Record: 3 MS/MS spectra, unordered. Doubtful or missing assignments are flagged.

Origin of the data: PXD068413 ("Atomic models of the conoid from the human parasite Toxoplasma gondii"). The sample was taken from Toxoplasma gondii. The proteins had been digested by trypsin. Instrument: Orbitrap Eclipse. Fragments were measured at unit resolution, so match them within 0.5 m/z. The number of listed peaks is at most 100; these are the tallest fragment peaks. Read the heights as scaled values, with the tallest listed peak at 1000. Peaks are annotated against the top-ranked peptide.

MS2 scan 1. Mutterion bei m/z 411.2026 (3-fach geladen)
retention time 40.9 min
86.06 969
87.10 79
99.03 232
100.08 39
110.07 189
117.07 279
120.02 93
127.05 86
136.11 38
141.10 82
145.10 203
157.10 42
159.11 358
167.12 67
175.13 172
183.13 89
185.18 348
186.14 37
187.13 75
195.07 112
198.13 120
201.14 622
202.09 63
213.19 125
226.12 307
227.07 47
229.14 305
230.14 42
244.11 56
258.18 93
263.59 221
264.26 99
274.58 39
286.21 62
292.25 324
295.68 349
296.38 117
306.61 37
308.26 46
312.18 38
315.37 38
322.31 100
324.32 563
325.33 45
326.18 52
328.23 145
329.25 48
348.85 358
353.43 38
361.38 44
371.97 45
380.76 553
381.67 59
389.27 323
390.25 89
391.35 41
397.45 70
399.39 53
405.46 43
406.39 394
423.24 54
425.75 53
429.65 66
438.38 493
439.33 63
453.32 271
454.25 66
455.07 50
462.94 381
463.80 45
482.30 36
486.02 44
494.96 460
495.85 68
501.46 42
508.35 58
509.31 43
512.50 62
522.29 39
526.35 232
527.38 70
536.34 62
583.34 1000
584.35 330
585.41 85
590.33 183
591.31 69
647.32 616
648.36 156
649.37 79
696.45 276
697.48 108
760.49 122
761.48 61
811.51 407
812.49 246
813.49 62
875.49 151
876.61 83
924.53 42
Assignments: 175.13 y1+ +R, 453.32 y3+ +MM[+15.9949], 590.33 y4+ +H, 295.68 y4++, 647.32 y5+ +G, 324.32 y5++, 760.49 y6+ +I, 380.76 y6++, 875.49 y7+ +D, 438.38 y7++, 494.96 y8++ +L, 145.10 b2+ +GS, 244.11 b3+ +V, 127.05 b2-H2O+, 226.12 b3-H2O+, 117.07 a2+, 86.06 Imm-L/I, 110.07 Imm-H, 591.31 y4+ 13C, 648.36 y5+ 13C, 876.61 y7+ 13C
Proposed peptide: GSVLDIGHMM[+15.9949]R, medium / GSVLDIGHM[+15.9949]MR, very low
The peaks do not settle the modification site.
Species: Toxoplasma gondii
Measured neutral mass: 1230.586 Da

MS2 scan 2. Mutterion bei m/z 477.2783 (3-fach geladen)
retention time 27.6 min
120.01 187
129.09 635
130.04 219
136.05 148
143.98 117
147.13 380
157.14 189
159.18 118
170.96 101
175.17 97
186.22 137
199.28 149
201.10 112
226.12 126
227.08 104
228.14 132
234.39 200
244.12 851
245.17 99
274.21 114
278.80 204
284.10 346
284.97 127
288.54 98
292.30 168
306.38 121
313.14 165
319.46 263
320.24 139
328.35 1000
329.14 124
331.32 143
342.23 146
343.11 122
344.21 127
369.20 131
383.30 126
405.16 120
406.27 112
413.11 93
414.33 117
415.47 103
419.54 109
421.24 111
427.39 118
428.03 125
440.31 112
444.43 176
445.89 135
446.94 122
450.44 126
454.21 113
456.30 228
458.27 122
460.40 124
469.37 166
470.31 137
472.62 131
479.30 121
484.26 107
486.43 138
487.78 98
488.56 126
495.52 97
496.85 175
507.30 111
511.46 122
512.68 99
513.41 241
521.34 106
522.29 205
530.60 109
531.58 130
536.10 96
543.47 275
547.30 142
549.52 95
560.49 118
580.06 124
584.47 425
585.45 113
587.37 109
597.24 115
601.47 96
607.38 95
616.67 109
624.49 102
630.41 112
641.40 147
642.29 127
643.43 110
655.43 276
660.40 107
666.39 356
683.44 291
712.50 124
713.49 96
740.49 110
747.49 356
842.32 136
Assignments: 147.13 y1+ +K, 244.12 y2+ +P, 456.30 y4+ +LV, 543.47 y5+ +S, 747.49 y7+ +GM[+15.9949], 513.41 b4+, 584.47 b5+ +A, 683.44 b6+ +V, 342.23 b6++, 740.49 b7+ +G, 444.43 b8++ +M[+15.9949], 487.78 b9++ +S, 129.09 a1+ or y1-H2O+, 585.45 b5+ 13C
Proposed peptide: RKIDAVGM[+15.9949]SLVPK, low / RKLDAVGM[+15.9949]SLVPK, low
These differ only by I and L, which have the same mass.
Measured neutral mass: 1428.813 Da

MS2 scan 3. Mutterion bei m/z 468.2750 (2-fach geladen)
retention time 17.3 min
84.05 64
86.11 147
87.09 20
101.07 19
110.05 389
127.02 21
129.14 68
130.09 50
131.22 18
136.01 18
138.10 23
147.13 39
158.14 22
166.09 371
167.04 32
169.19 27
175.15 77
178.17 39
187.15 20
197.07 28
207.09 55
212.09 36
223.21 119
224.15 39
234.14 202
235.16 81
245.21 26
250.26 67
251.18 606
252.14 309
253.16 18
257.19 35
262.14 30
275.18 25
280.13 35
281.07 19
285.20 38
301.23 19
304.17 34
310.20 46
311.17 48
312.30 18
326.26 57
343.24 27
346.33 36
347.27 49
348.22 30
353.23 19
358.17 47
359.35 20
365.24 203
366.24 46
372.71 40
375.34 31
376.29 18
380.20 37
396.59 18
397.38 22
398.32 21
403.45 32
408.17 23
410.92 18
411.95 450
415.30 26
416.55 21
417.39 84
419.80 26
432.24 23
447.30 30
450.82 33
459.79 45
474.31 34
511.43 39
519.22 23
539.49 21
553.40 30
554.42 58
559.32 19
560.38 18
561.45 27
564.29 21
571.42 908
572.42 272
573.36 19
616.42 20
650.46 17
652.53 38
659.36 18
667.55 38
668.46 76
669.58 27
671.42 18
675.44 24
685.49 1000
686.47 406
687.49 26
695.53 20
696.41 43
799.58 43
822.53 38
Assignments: 175.15 y1+ +R, 262.14 y2+ +S, 375.34 y3+ +L, 474.31 y4+ +V, 571.42 y5+ +P, 685.49 y6+ +N, 822.53 y7+ +H, 411.95 y7++, 251.18 b2+ +IH, 365.24 b3+ +N, 561.45 b5+ +PV, 158.14 y1-NH3+, 553.40 y5-H2O+, 234.14 b2-NH3+, 347.27 b3-H2O+, 223.21 a2+, 110.05 Imm-H, 366.24 b3+ 13C, 572.42 y5+ 13C, 686.47 y6+ 13C
Proposed peptide: IHNPVLSR, high
Species: Toxoplasma gondii
Measured neutral mass: 934.535 Da